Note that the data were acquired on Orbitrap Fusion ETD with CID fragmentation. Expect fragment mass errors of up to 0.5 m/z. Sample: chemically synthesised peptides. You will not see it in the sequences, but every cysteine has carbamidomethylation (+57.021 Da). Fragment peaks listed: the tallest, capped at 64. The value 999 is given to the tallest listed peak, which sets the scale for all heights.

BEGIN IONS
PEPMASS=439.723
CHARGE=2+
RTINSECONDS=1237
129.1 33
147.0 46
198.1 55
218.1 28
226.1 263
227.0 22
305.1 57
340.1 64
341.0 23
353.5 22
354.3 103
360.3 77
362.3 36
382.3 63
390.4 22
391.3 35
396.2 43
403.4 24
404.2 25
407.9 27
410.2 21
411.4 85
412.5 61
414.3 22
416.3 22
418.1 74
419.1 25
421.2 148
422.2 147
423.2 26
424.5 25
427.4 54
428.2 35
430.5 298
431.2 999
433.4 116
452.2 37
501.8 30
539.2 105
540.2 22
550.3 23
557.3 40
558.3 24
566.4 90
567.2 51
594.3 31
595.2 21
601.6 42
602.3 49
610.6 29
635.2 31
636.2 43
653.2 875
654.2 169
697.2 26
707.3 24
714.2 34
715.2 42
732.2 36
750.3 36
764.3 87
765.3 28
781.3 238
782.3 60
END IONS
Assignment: PQNSFSAK
Estimated confidence: confident
Alternatives: nothing close
Matched intensity: 49%
Backbone bonds with an ion: 7 of 7
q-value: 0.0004
Termini: one end was not made by the enzyme
Annotated peaks: y1-H2O 129.1, y1 147.0, a2 198.1, y2 218.1, b2 226.1, y3 305.1, b3 340.1, b4-NH3 410.2, p-H2O++ 430.5, y4 452.2, y5 539.2, y5 iso1 540.2, b5-NH3 557.3, y6-H2O 635.2, y6-NH3 636.2, y6 653.2, y6 iso1 654.2, b7-H2O 714.2, b7-NH3 715.2, b7 732.2, y7-NH3 764.3, y7-NH3 iso1 765.3, y7 781.3, y7 iso1 782.3